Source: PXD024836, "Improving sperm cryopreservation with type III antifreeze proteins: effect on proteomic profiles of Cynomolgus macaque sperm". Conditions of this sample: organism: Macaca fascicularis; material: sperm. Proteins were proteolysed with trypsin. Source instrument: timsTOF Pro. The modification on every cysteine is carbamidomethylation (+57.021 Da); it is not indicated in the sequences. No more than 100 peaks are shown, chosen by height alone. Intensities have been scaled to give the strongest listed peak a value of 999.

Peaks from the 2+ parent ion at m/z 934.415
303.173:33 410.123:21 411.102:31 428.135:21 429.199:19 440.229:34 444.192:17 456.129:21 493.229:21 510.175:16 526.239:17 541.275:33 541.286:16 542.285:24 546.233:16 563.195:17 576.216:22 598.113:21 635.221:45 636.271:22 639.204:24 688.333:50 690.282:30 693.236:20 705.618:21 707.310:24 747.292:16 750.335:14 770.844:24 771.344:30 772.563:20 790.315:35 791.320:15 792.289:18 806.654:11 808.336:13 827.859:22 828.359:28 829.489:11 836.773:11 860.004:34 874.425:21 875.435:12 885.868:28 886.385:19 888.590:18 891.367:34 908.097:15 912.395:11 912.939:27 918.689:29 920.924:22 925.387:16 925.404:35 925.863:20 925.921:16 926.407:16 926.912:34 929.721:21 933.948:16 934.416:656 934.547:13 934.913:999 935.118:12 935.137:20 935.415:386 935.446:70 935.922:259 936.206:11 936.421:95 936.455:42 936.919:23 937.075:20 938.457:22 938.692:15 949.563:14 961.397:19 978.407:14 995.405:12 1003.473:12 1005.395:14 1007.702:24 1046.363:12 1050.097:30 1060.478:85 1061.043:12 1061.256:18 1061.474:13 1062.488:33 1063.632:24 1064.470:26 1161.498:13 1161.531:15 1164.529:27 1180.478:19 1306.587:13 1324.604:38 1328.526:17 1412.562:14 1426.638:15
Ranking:
* VNNDTYTGEWFTHQR (prob. 0.99)
Molecular formula: C82H114N24O27; Theoretical neutral mass: 1866.8285 Da; Measured neutral mass: 1866.815 Da; Peptide ends: one end was not made by the enzyme; Residues whose order the peaks leave open: V1-N2, D4-T5, Q14-R15
Peak identities: 303.173 = y2; 440.229 = y3; 493.229 = y7-H2O++; 541.286 = y4; 688.333 = y5; 690.282 = b6-NH3; 707.310 = b6; 770.844 = y12++; 771.344 = y12++ isotope; 790.315 = b7-H2O; 791.320 = b7-H2O isotope; 808.336 = b7; 827.859 = y13++; 828.359 = y13++ isotope; 874.425 = y6; 875.435 = y6 isotope; 925.404 = precursor-H2O++; 925.921 = precursor-NH3++; 934.416 = precursor++; 934.913 = precursor++ isotope; 935.415 = precursor++ 2nd isotope; 935.922 = precursor++ 3rd isotope; 1003.473 = y7; 1060.478 = y8; 1061.474 = y8 isotope; 1161.531 = y9; 1180.478 = b10; 1306.587 = y10-H2O; 1324.604 = y10